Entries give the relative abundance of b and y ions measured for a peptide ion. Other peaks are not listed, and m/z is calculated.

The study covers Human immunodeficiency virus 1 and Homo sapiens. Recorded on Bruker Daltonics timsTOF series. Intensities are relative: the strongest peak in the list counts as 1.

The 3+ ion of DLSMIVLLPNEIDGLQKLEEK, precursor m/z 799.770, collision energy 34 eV
Peak: 229.118 / 0.452 [b2], Peak: 316.150 / 0.172 [b3], Peak: 447.191 / 0.293 [b4]
Peak: 560.275 / 0.369 [b5], Peak: 651.351 / 0.268 [y11^2], Peak: 659.343 / 0.382 [b6]
Peak: 708.372 / 0.363 [y12^2], Peak: 756.899 / 1.000 [y13^2], Peak: 772.427 / 0.255 [b7]
Peak: 813.441 / 0.248 [y14^2], Peak: 869.983 / 0.439 [y15^2], Peak: 919.517 / 0.796 [y16^2]
Peak: 976.059 / 0.707 [y17^2], Peak: 1041.579 / 0.261 [y18^2], Peak: 1059.568 / 0.223 [y9]
Peak: 1061.577 / 0.268 [b19^2], Peak: 1085.095 / 0.210 [y19^2], Peak: 1512.790 / 0.280 [y13]

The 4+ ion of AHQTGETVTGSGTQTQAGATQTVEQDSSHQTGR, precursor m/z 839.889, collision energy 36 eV
Peak: 333.188 / 0.384 [y3], Peak: 337.162 / 0.360 [b3], Peak: 386.688 / 0.779 [y7^2]
Peak: 461.247 / 0.535 [y4], Peak: 463.222 / 0.709 [b9^2], Peak: 535.249 / 0.372 [b11^2]
Peak: 563.760 / 0.372 [b12^2], Peak: 598.306 / 0.360 [y5], Peak: 614.284 / 0.593 [b13^2]
Peak: 622.287 / 0.360 [y11^2], Peak: 624.274 / 0.558 [b6], Peak: 672.811 / 0.721 [y12^2]
Peak: 678.313 / 0.453 [b14^2], Peak: 725.321 / 0.651 [b7], Peak: 728.837 / 0.372 [b15^2]
Peak: 736.840 / 0.698 [y13^2], Peak: 772.370 / 0.337 [y7], Peak: 787.364 / 1.000 [y14^2]
Peak: 822.882 / 0.732 [y15^2], Peak: 824.390 / 0.314 [b8], Peak: 828.385 / 0.488 [b17^2]
Peak: 851.393 / 0.651 [y16^2], Peak: 886.912 / 0.732 [y17^2], Peak: 887.397 / 0.407 [y8]
Peak: 925.437 / 0.453 [b9], Peak: 942.938 / 0.651 [b20^2], Peak: 950.941 / 0.384 [y18^2]
Peak: 982.459 / 0.372 [b10], Peak: 1001.465 / 0.663 [y19^2], Peak: 1015.455 / 0.349 [y9]
Peak: 1057.491 / 0.302 [b22^2], Peak: 1065.494 / 0.465 [y20^2], Peak: 1126.512 / 0.384 [b12]
Peak: 1144.498 / 0.337 [y10], Peak: 1188.045 / 0.453 [y23^2], Peak: 1216.555 / 0.407 [y24^2]
Peak: 1227.560 / 0.465 [b13]

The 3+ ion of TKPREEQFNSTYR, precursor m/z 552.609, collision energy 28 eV
Peak: 230.150 / 0.167 [b2], Peak: 320.656 / 0.163 [y5^2], Peak: 338.182 / 0.167 [y2]
Peak: 394.190 / 0.218 [y6^2], Peak: 435.227 / 0.218 [b7^2], Peak: 439.230 / 0.284 [y3]
Peak: 508.762 / 0.318 [b8^2], Peak: 526.262 / 0.531 [y4], Peak: 565.783 / 0.209 [b9^2]
Peak: 609.299 / 0.368 [b10^2], Peak: 640.305 / 0.548 [y5], Peak: 659.823 / 0.176 [b11^2]
Peak: 665.313 / 0.163 [y10^2], Peak: 713.839 / 1.000 [y11^2], Peak: 741.389 / 0.113 [b6]
Peak: 777.887 / 0.222 [y12^2], Peak: 787.373 / 0.297 [y6], Peak: 869.448 / 0.209 [b7]
Peak: 915.432 / 0.134 [y7]

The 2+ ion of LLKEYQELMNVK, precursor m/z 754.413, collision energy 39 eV
Peak: 246.181 / 0.510 [y2], Peak: 355.270 / 0.281 [b3], Peak: 360.224 / 0.635 [y3]
Peak: 484.313 / 0.646 [b4], Peak: 491.265 / 0.365 [y4], Peak: 604.349 / 0.323 [y5]
Peak: 647.376 / 0.396 [b5], Peak: 733.391 / 0.323 [y6], Peak: 861.450 / 1.000 [y7]
Peak: 904.477 / 0.396 [b7], Peak: 1017.562 / 0.271 [b8], Peak: 1024.513 / 0.594 [y8]
Peak: 1153.556 / 0.458 [y9], Peak: 1262.645 / 0.406 [b10], Peak: 1281.651 / 0.302 [y10]
Peak: 1361.713 / 0.385 [b11]

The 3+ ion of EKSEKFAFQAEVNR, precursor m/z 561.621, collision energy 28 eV
Peak: 258.145 / 0.377 [b2], Peak: 289.162 / 0.316 [y2], Peak: 345.177 / 0.377 [b3]
Peak: 358.688 / 0.643 [y6^2], Peak: 388.230 / 0.806 [y3], Peak: 432.222 / 0.439 [y7^2]
Peak: 467.741 / 0.531 [y8^2], Peak: 484.248 / 0.347 [b8^2], Peak: 517.273 / 0.806 [y4]
Peak: 548.277 / 0.765 [b9^2], Peak: 588.310 / 1.000 [y5], Peak: 602.314 / 0.398 [b5]
Peak: 605.322 / 0.377 [y10^2], Peak: 713.360 / 0.531 [y12^2], Peak: 716.369 / 0.612 [y6]
Peak: 749.383 / 0.377 [b6], Peak: 777.407 / 0.500 [y13^2], Peak: 820.420 / 0.245 [b7]
Peak: 863.437 / 0.704 [y7], Peak: 934.474 / 0.316 [y8], Peak: 967.488 / 0.296 [b8]

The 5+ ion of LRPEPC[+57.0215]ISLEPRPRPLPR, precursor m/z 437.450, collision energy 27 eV
Peak: 367.245 / 0.633 [b3], Peak: 482.309 / 0.483 [y4], Peak: 494.812 / 0.650 [y8^2]
Peak: 496.288 / 0.583 [b4], Peak: 559.333 / 0.683 [y9^2], Peak: 593.341 / 0.767 [b5]
Peak: 615.875 / 0.517 [y10^2], Peak: 638.410 / 1.000 [y5], Peak: 659.391 / 0.650 [y11^2]
Peak: 715.933 / 0.733 [y12^2]

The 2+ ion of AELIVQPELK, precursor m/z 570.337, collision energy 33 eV
Peak: 260.197 / 0.494 [y2], Peak: 314.171 / 1.000 [b3], Peak: 389.239 / 0.418 [y3]
Peak: 486.292 / 0.810 [y4], Peak: 526.324 / 0.494 [b5], Peak: 614.351 / 0.519 [y5]
Peak: 713.419 / 0.747 [y6], Peak: 826.503 / 0.772 [y7], Peak: 939.587 / 0.291 [y8]